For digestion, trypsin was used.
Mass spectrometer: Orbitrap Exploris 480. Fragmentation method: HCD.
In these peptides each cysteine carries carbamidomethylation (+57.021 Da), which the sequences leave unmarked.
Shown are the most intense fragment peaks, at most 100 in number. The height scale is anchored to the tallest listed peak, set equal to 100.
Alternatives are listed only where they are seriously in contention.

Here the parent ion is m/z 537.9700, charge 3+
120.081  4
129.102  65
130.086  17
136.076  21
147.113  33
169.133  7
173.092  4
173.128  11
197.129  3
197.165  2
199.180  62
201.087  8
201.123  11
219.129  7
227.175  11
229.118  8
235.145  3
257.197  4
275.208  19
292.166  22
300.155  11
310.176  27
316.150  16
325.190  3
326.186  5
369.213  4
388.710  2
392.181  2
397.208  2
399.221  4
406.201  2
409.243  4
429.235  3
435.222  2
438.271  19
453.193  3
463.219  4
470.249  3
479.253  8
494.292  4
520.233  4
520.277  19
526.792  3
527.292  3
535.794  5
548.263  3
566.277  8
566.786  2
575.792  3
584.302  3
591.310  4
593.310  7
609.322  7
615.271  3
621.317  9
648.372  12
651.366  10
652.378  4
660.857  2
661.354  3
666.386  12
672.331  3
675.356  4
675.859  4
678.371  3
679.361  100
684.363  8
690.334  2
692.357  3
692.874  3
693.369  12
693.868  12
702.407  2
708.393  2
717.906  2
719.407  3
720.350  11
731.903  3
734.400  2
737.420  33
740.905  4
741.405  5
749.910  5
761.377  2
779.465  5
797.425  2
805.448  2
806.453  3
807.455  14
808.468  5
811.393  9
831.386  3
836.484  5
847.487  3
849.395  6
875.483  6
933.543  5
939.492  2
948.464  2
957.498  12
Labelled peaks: 147.11 [y1], 275.21 [y2], 438.27 [y3], 666.39 [y5], 737.42 [y6], 369.21 [y6++], 836.48 [y7], 933.54 [y8], 593.31 [y10++], 693.37 [y12++], 749.91 [y13++], 227.18 [b2], 566.28 [b5], 679.36 [b6], 875.48 [b8], 129.10 [y1-H2O], 130.09 [y1-NH3], 257.20 [y2-H2O], 648.37 [y5-H2O], 719.41 [y6-H2O], 584.30 [y10-H2O++], 684.36 [y12-H2O++], 740.91 [y13-H2O++], 548.26 [b5-H2O], 661.35 [b6-H2O], 199.18 [a2], 651.37 [a6], 847.49 [a8], 806.45 [p++], 169.13 [int. PV-CO], 173.09 [int. AE-CO], 173.13 [int. IS-CO], 197.13 [int. PV], 201.09 [int. AE], 201.12 [int. IS], 229.12 [int. EV], 292.17 [int. YK], 300.16 [int. VAE], 392.18 [int. EVY], 397.21 [int. PVAE], 399.22 [int. VAEV], 453.19 [int. ISLD(al)], 463.22 [int. AEVY], 520.28 [int. EVYK], 136.08 [immonium Y], 693.87 [y12++ isotope], 741.41 [y13-H2O++ isotope]
Putative peptide: IISLDLPVAEVYKK + an aluminium ion in place of three protons (+23.958 Da) (site open)
Assignment confidence: 0.90
Lower-ranked matches: none close
Precursor neutral mass: 1610.888 Da